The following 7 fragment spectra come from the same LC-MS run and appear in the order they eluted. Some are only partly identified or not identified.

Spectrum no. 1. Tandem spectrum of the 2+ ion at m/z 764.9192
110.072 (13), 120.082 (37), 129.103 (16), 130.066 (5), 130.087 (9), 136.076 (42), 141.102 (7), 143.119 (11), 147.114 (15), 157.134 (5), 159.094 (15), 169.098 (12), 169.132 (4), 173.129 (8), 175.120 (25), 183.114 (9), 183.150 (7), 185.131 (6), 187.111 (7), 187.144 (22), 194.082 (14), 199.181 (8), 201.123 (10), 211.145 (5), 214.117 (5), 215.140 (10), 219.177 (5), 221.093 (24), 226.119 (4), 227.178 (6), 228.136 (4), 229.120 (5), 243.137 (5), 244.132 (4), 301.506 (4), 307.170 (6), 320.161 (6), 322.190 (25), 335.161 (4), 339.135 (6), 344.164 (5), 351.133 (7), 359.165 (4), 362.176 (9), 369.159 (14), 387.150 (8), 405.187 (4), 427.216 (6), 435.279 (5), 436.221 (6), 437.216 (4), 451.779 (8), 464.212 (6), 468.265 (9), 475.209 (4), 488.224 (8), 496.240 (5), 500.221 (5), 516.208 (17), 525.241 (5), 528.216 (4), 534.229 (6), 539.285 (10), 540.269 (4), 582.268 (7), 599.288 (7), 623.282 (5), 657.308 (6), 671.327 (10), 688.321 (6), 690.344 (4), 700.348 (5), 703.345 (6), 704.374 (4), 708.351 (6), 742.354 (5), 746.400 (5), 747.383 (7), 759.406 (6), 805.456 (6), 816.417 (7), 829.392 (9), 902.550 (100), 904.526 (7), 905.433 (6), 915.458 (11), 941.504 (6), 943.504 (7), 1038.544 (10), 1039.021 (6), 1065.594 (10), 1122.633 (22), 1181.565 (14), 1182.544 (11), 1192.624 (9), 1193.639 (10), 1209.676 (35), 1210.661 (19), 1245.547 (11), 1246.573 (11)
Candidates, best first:
- YGVSGYPTLK[Formyl]IFR | good
Chemical formula: C73H109N17O19
Intensity explained: 38%
Backbone bonds with an ion: 8 of 12
Protein match: Protein disulfide-isomerase A3 (PDIA3, P30101)
Measured neutral mass: 1527.824 Da
Assigned peaks: 120.082 (immonium F), 136.076 (immonium Y), 175.120 (y1), 221.093 (b2), 226.119 (GVS-H2O internal), 244.132 (GVS internal), 320.161 (b3), 322.190 (y2), 344.164 (YPT-H2O internal), 362.176 (YPT internal), 435.279 (y3), 436.221 (a5), 451.779 (y7^2+), 464.212 (b5), 902.550 (y7), 1065.594 (y8), 1122.633 (y9), 1192.624 (y10-NH3), 1209.676 (y10)

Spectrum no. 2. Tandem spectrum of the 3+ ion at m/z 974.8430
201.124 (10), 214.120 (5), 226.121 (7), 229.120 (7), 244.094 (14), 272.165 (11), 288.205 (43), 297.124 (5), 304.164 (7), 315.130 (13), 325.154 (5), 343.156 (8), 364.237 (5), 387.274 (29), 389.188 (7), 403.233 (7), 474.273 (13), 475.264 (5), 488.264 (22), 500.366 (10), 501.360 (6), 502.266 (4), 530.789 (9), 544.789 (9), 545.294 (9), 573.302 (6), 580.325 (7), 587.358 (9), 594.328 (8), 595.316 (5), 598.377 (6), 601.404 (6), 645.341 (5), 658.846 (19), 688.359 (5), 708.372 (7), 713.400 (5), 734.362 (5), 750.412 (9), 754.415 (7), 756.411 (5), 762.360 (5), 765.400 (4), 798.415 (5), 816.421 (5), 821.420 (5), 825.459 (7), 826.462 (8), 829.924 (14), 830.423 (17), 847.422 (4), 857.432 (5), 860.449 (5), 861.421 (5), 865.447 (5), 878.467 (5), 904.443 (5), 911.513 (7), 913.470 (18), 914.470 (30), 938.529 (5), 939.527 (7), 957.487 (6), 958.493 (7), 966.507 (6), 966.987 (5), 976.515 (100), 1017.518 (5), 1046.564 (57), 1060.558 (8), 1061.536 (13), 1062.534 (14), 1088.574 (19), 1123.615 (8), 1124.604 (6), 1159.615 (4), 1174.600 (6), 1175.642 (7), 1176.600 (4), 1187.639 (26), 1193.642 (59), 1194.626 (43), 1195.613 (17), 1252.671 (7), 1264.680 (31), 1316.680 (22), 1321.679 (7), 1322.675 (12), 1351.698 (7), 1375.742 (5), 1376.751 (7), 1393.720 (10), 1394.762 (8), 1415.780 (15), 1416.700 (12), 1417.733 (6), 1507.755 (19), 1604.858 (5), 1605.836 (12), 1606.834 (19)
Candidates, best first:
- AGLSLK[Dimethyl]DM[Oxidation]DLVEVNEAFAPQYLAVER | fair
Measured neutral mass: 2921.507 Da
Assigned peaks: 229.120 (y4-NH3^2+), 304.164 (y2), 315.130 (NEA internal), 403.233 (y3), 474.273 (y4), 488.264 (y8^2+), 502.266 (PQYL internal), 544.789 (b10^2+), 545.294 (b10^2+ isotope), 587.358 (y5), 594.328 (b11^2+), 658.846 (b12^2+), 688.359 (y12-H2O^2+), 708.372 (b13^2+), 750.412 (y6), 756.411 (b14-H2O^2+), 765.400 (b14^2+), 821.420 (b15-NH3^2+), 829.924 (b15^2+), 830.423 (b15^2+ isotope), 860.449 (b8), 865.447 (b16^2+), 878.467 (y7), 957.487 (b9-H2O), 958.493 (y8-NH3), 1046.564 (y9), 1088.574 (b10), 1175.642 (y10-H2O), 1176.600 (y10-NH3), 1187.639 (b11), 1193.642 (y10), 1264.680 (y11), 1316.680 (b12), 1393.720 (y12), 1415.780 (b13), 1417.733 (y25-NH3^2+), 1507.755 (y13), 1606.834 (y14)

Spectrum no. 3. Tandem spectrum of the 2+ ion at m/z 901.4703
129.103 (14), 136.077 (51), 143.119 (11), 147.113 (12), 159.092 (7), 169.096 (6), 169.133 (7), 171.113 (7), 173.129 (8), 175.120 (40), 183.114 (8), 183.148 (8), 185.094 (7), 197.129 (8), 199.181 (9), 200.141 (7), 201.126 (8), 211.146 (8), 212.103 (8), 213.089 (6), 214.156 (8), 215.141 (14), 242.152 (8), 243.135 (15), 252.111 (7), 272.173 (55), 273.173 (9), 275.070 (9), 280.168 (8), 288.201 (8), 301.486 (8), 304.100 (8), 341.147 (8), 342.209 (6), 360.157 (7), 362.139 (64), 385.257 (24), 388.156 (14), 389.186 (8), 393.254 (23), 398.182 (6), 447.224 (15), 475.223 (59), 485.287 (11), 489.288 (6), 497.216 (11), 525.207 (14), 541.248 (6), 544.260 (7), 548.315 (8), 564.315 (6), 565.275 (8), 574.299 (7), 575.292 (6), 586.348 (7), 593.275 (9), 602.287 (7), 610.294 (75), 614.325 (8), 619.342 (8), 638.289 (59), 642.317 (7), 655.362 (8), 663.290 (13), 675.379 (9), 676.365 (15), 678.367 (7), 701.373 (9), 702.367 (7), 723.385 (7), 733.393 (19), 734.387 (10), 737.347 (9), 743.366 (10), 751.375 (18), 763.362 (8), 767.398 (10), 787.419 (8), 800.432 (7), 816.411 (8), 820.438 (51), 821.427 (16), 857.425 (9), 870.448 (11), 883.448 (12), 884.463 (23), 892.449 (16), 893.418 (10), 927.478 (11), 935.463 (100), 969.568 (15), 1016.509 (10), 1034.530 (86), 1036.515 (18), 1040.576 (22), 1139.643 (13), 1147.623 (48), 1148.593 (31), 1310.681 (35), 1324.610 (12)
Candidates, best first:
- [Formyl]-DMLFQVLALEEPNVR | tentative
Measured neutral mass: 1800.926 Da
Assigned peaks: 175.120 (y1), 275.070 (b2), 360.157 (a3), 388.156 (b3), 485.287 (y4), 614.325 (y5), 663.290 (b5), 743.366 (y6), 821.427 (y14-NH3^2+), 857.425 (b7-H2O), 892.449 (precursor-H2O^2+), 927.478 (y8), 1040.576 (y9), 1139.643 (y10)

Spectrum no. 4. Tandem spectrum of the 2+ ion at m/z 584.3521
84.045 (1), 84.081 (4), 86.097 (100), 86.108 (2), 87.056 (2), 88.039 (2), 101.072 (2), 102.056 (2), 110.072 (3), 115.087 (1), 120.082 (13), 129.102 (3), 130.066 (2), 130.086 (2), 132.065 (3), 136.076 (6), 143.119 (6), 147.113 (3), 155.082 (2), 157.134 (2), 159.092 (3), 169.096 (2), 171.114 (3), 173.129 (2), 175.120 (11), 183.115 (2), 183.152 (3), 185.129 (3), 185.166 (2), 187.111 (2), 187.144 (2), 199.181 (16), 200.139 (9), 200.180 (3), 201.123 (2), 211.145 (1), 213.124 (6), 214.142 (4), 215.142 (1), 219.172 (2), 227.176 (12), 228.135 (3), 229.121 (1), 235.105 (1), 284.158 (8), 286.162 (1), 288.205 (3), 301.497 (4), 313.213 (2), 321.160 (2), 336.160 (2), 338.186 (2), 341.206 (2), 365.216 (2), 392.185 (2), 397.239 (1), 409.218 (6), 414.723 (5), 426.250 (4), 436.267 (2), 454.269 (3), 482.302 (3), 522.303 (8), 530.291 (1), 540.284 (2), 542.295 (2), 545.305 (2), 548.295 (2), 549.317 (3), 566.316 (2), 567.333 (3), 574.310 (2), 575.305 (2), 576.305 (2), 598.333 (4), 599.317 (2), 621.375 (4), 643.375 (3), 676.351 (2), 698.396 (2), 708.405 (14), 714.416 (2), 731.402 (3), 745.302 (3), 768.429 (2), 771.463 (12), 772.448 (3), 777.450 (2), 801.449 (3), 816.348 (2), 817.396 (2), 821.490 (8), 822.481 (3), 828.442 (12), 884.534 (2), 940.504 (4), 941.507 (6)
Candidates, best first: no reliable match
Measured neutral mass: 1166.690 Da

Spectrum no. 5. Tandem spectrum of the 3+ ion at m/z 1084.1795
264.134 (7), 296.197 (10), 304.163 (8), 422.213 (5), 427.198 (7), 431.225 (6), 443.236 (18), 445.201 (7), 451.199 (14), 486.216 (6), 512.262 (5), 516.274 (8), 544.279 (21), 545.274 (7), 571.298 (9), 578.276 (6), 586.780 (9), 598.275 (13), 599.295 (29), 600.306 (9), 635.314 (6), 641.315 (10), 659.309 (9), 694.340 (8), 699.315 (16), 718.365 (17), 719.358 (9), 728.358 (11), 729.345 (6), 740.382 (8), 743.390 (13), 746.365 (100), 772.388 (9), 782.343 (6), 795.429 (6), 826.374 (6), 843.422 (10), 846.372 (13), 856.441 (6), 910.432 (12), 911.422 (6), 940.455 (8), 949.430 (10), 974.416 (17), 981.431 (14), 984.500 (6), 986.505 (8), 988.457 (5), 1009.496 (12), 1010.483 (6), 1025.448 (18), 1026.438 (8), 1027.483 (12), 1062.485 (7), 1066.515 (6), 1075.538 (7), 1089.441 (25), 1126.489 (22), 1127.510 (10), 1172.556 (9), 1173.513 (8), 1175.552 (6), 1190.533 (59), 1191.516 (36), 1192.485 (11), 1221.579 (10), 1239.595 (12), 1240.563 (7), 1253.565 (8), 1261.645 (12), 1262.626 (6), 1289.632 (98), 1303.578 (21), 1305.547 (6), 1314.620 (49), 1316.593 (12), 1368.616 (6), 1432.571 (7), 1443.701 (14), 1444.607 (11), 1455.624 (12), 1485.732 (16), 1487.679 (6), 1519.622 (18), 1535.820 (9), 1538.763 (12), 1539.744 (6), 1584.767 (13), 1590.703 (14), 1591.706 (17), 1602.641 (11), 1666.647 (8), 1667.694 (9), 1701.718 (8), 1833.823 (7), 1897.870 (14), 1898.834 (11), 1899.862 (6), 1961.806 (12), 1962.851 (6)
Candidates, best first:
- HSGGFIFPPSYVPVVM[Dioxidation]SELTDQMTFM[Oxidation]ER | speculative
- HSGGFIFPPSYVPVVMSELTDQM[Dioxidation]TFM[Oxidation]ER | speculative
Measured neutral mass: 3249.517 Da
Assigned peaks, taking the likeliest candidate: 296.197 (VPV internal), 304.163 (y2), 422.213 (b8^2+), 451.199 (y3), 486.216 (b5), 544.279 (PPSYV internal), 571.298 (a6), 586.780 (b11-H2O^2+), 598.275 (y4), 599.295 (b6), 635.314 (y5-CH4SO), 699.315 (y5), 718.365 (a7), 728.358 (b7-H2O), 743.390 (b14^2+), 746.365 (b7), 843.422 (b8), 940.455 (b9), 981.431 (y16^2+), 1009.496 (b10-H2O), 1027.483 (b10), 1172.556 (b11-H2O), 1261.645 (a12), 1289.632 (b12), 1485.732 (b14), 1666.647 (y13), 1897.870 (y16-CH4SO)

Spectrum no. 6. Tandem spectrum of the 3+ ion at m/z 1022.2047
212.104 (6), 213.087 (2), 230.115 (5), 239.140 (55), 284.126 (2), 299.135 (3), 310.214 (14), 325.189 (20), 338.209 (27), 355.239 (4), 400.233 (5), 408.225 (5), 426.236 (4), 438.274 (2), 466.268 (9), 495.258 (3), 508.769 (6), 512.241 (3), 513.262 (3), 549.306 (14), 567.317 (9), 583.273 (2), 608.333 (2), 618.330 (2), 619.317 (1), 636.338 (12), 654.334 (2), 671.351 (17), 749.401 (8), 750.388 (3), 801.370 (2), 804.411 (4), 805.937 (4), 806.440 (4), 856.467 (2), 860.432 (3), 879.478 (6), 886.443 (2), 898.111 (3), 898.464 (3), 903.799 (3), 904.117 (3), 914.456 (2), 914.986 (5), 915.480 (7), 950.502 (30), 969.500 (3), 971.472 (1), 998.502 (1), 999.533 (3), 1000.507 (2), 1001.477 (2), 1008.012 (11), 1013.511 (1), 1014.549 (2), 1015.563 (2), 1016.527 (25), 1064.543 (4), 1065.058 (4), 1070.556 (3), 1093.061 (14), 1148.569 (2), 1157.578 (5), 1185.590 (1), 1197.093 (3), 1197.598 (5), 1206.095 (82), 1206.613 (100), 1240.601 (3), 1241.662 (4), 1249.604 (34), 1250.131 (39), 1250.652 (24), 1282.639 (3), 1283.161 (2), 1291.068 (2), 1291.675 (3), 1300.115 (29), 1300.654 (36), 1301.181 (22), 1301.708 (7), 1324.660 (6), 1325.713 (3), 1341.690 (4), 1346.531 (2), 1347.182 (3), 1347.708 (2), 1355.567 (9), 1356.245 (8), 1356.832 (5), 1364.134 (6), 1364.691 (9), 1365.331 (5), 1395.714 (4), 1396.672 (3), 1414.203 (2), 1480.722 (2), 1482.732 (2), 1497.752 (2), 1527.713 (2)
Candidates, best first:
- [Formyl]-LPVQTSPEGLDAAFIGVPLDTGTSNRPGAR | good
Chemical formula: C133H214N38O45
Intensity explained: 39%
Backbone bonds with an ion: 18 of 29
Protein match: Guanidino acid hydrolase, mitochondrial (AGMAT, Q9BSE5)
Measured neutral mass: 3063.592 Da
Assigned peaks: 239.140 (b2), 284.126 (PEG internal), 310.214 (a3), 325.189 (PVQ internal), 338.209 (b3), 400.233 (y4), 426.236 (PVQT internal), 438.274 (a4), 466.268 (b4), 508.769 (y10^2+), 512.241 (PEGLD internal), 549.306 (b5-H2O), 567.317 (b5), 583.273 (PEGLDA internal), 636.338 (b6-H2O), 654.334 (b6), 671.351 (y13^2+), 749.401 (y15^2+), 805.937 (y16^2+), 806.440 (y16^2+ isotope), 879.478 (y17^2+), 898.464 (y9-NH3), 914.986 (y18^2+), 915.480 (y9), 950.502 (y19^2+), 998.502 (y10-H2O), 1008.012 (y20^2+), 1016.527 (y10), 1064.543 (y21^2+), 1093.061 (y22^2+), 1148.569 (b11-NH3), 1157.578 (y23^2+), 1197.093 (y24-H2O^2+), 1197.598 (y24-NH3^2+), 1324.660 (y13-NH3), 1341.690 (y13), 1480.722 (y15-NH3), 1497.752 (y15)

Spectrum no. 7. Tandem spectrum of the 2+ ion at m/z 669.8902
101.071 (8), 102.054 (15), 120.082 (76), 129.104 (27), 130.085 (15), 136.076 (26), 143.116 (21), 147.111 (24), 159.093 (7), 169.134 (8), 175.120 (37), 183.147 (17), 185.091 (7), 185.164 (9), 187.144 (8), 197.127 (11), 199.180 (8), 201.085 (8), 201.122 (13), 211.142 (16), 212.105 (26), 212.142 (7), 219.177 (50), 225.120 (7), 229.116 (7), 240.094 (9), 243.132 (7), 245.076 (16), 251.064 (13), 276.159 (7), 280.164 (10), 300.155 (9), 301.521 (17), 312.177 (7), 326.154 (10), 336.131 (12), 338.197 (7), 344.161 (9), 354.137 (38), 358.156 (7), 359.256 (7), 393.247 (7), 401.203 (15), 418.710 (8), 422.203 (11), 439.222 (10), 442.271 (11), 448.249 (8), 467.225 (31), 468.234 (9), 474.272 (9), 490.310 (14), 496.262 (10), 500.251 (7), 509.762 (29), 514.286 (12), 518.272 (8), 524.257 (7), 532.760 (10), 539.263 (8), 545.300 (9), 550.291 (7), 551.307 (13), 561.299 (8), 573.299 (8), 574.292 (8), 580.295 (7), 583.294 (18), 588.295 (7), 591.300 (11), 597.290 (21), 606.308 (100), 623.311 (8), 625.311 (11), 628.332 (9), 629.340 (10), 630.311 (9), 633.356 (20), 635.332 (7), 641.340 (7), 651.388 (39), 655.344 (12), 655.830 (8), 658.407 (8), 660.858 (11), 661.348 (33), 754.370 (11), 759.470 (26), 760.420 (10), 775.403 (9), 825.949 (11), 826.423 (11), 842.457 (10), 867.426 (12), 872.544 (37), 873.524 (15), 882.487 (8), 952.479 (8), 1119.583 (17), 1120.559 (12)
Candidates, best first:
- [Formyl]-GGPNIITLADIVK | good
Chemical formula: C60H103N15O19
Intensity explained: 16%
Backbone bonds with an ion: 7 of 12
Measured neutral mass: 1337.766 Da
Assigned peaks: 130.085 (y1-NH3), 147.111 (y1), 212.105 (a3), 240.094 (b3), 336.131 (b4-H2O), 354.137 (b4), 359.256 (y3), 467.225 (b5), 580.295 (b6), 658.407 (y6), 759.470 (y7), 872.544 (y8)

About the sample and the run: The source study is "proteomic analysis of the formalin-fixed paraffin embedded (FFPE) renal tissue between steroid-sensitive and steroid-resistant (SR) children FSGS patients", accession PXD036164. Sample from Homo sapiens. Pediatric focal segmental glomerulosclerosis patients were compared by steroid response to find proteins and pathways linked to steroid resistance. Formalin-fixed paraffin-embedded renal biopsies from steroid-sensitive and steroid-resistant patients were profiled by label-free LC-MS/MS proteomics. Conditions of this sample: material: kidney biopsy, formalin-fixed paraffin-embedded; clinical group: focal segmental glomerulosclerosis (children). The proteins had been digested by trypsin. Instrument: Q Exactive HF, HCD.